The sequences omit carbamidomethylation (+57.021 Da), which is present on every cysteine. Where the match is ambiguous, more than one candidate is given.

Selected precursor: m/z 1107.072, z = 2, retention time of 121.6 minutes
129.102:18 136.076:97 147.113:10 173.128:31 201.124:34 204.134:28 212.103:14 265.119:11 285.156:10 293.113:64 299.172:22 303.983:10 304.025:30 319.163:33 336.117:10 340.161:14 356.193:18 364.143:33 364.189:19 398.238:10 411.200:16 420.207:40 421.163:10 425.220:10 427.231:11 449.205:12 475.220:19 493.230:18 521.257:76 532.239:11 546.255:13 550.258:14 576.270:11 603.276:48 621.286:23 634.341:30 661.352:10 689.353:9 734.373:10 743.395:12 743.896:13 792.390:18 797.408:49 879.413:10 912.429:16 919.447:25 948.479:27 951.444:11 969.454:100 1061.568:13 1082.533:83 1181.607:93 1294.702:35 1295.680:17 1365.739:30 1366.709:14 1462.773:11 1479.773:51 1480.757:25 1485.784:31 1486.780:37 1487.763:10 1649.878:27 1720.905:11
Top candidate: SLYEAGINAIVLGDYLTTDGK, 99%
Elemental formula: C99H157N23O34; Theoretical neutral mass: 2212.1263 Da; Intensity explained: 74%; Bonds covered: 19 of 20; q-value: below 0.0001; Source protein: Biotin synthase (bioB, A0AAI8MN35); Location: 240-260; Measured neutral mass: 2212.129 Da; Residues the ladder does not order: S1-L2
Peak assignments: 147.113 y1, 204.134 y2, 319.163 y3, 420.207 y4, 521.257 y5, 634.341 y6, 797.408 y7, 912.429 y8, 969.454 y9, 1082.533 y10, 1181.607 y11, 1294.702 y12, 1365.739 y13, 1479.773 y14, 1649.878 y16, 1720.905 y17, 201.124 b2, 364.189 b3, 493.230 b4, 621.286 b6, 734.373 b7, 919.447 b9, 129.102 y1-H2O, 951.444 y9-H2O, 475.220 b4-H2O, 546.255 b5-H2O, 603.276 b6-H2O, 173.128 a2, 265.119 internal YE-CO, 285.156 internal GIN, 293.113 internal YE, 299.172 internal INA, 336.117 internal GDY, 356.193 internal AGIN, 398.238 internal NAIV, 449.205 internal LGDY, 136.076 immonium Y

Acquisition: The sample originates from Helicobacter cinaedi CCUG 18818 = ATCC BAA-847. The protease here was trypsin. Acquisition instrument: Q Exactive HF.